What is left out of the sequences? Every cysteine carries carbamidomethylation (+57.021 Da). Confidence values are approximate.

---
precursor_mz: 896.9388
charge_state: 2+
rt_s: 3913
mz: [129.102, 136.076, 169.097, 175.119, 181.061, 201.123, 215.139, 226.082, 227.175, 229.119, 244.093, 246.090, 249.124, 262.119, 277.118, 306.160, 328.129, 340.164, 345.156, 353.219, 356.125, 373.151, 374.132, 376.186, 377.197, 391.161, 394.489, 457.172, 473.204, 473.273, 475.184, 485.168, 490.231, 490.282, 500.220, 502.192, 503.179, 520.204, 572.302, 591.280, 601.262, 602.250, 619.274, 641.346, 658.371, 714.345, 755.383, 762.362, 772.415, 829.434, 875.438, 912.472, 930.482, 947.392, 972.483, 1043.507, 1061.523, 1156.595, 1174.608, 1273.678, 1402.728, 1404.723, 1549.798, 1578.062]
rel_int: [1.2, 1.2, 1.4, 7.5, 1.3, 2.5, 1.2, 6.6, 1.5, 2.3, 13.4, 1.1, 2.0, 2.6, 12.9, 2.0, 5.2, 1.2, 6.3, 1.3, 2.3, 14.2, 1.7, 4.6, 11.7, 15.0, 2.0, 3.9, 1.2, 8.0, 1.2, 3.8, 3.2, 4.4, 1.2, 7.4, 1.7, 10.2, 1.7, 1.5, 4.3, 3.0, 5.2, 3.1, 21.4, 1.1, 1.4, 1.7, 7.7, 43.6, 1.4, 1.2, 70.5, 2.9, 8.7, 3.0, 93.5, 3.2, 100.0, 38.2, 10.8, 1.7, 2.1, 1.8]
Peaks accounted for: 1174.61 = y(11), 1061.52 = y(10), 930.48 = y(9), 829.43 = y(8), 1273.68 = y(12), 658.37 = y(6), 391.16 = b(3), 373.15 = b(3)-H2O, 244.09 = b(2), 277.12 = internal FE, 377.20 = y(3), 1402.73 = y(13), 520.20 = b(4), 772.42 = y(7), 175.12 = y(1), 502.19 = b(4)-H2O, 226.08 = b(2)-H2O, 619.27 = b(5), 376.19 = internal FEV, 490.28 = y(4), 601.26 = b(5)-H2O, 1156.60 = y(11)-H2O, 490.23 = internal NFEV, 641.35 = y(6)-NH3, 602.25 = b(5)-NH3, 1043.51 = y(10)-H2O, 262.12 = internal NF, 201.12 = internal EV-CO, 229.12 = internal EV, 1549.80 = y(14), 306.16 = y(2), 249.12 = internal FE-CO, 503.18 = b(4)-NH3, 374.13 = b(3)-NH3, 591.28 = a(5), 755.38 = y(7)-NH3, 169.10 = internal PA, 353.22 = internal PAIA, 912.47 = y(9)-H2O, 340.16 = internal GNPA, 714.35 = b(6)-H2O
Candidates, best first:
- ENFEVLMTGNPAIAMR | 0.99
Modifications: none
Chemical formula: C77H125N21O24S2
Mass error: -1.0 ppm
Backbone bonds with an ion: 13 of 15
Protein: Crp/Fnr family transcriptional regulator (FUT82_12825, A0A0B7H1V2)
Residues: 90-105
Measured neutral mass: 1791.863 Da
Stretches of unproven order: E1-N2, P11-A12

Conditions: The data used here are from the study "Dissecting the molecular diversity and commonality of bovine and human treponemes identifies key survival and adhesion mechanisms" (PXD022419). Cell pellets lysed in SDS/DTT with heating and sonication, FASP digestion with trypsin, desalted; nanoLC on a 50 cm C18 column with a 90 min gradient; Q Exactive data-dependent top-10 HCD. Sample conditions: organism: Treponema phagedenis; material: cell pellet. Digestion: trypsin. Instrument = Q Exactive.